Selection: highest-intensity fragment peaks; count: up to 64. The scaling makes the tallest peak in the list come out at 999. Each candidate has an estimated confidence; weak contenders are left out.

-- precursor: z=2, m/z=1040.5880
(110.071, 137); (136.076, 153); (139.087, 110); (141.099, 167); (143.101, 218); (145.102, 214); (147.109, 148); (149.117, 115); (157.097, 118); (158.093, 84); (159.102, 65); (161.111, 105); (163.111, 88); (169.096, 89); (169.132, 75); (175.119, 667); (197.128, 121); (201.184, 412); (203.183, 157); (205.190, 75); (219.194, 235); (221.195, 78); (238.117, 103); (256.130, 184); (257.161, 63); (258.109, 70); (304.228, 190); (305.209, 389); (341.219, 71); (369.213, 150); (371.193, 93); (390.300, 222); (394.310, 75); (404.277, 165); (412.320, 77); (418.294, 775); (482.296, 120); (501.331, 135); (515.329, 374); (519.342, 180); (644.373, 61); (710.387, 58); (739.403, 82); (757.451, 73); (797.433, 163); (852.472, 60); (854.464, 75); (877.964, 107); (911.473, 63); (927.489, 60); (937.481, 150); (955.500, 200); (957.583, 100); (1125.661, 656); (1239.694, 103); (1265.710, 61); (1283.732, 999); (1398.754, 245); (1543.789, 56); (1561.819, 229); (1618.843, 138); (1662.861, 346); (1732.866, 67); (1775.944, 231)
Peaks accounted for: y12 at 1283.732 | b1 at 418.294 | y1 at 175.119 | y10 at 1125.661 | y4 at 515.329 | y15 at 1662.861 | y13 at 1398.754 | y14 at 1561.819 | a1 at 390.300 | b6 at 955.500 | internal GTP at 256.130 | b2 at 519.342 | b4 at 797.433 | immonium Y at 136.076 | internal PASI at 369.213 | b6-H2O at 937.481 | b2-H2O at 501.331 | internal PASII at 482.296 | internal GTP-H2O at 238.117 | y8 at 957.583 | internal IEQ at 371.193 | internal PA at 169.096 | y1-NH3 at 158.093 | b5 at 854.464 | y6 at 757.451 | internal QIV at 341.219 | internal EQ at 258.109 | y2-NH3 at 257.161 | y5 at 644.373 | y12-H2O at 1265.710 | y14-H2O at 1543.789
Possible sequences:
  (+304.21)-ITYDGTPASIIEQIVR	very high, 99%
Modifications: an iTRAQ 8-plex tag on the N-terminus
Elemental formula: C86[13C]7H154N23[15N]O29
Theoretical neutral mass: 2079.1519 Da
Precursor mass error: +4.6 ppm
Share of listed intensity explained: 61%
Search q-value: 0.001
Organism: Phaeodactylum tricornutum
Neutral mass: 2079.161 Da

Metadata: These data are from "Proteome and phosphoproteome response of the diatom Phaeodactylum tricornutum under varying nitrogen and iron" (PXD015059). The sample material stems from Phaeodactylum tricornutum. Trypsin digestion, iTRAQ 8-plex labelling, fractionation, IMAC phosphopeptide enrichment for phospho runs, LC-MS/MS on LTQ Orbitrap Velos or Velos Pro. The sample: material: cells. Digest: trypsin. The peptides were measured on LTQ Orbitrap Velos.